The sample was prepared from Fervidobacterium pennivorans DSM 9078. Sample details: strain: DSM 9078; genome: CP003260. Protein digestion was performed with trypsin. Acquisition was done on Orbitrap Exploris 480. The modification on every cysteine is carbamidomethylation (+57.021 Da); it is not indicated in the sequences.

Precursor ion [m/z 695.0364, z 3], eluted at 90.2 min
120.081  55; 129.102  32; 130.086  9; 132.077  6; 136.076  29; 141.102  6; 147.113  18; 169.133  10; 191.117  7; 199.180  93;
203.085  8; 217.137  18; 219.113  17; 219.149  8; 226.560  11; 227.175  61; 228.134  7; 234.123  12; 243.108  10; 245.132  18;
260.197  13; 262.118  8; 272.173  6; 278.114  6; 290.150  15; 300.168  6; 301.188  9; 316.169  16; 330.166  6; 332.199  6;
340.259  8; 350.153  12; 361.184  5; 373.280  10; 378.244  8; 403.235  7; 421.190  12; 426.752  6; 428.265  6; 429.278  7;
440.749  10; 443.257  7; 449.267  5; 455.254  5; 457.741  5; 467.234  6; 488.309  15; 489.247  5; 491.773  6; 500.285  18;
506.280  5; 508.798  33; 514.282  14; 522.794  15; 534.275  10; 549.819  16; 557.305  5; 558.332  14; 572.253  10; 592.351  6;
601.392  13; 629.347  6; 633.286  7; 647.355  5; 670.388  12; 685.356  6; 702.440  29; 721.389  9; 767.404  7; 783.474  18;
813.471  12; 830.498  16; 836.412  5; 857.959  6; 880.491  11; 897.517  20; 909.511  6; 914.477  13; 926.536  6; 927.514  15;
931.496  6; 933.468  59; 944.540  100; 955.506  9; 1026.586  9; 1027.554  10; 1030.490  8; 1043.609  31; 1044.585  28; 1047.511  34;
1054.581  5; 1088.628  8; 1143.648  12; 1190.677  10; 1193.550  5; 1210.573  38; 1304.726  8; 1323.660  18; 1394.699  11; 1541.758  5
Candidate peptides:
  IIIMAFALYNPDEYKGPK [99%]
Modified residues: none | Calculated mass: 2082.0860 Da | Intensity explained: 41% | Source protein: Aspartate 1-decarboxylase (panD, H9UDJ1) | Position in protein: 85-102
Fragment ions: 199.180 a2, 227.175 b2, 933.468 y8, 120.081 Imm-F, 1210.573 y10, 1047.511 y9, 129.102 y1-H2O, 136.076 Imm-Y, 147.113 y1, 1323.660 y11, 316.169 internal IMA, 290.150 internal AFA, 350.153 internal MAF, 421.190 internal MAFA, 1394.699 y12, 301.188 y3, 721.389 y6, 130.086 y1-NH3, 340.259 b3, 1030.490 y9-NH3, 403.235 internal AFAL, 633.286 internal PDEYK, 429.278 y4, 467.234 y8++, 332.199 internal FAL, 592.351 y5, 1193.550 y10-NH3, 836.412 y7, 1541.758 y13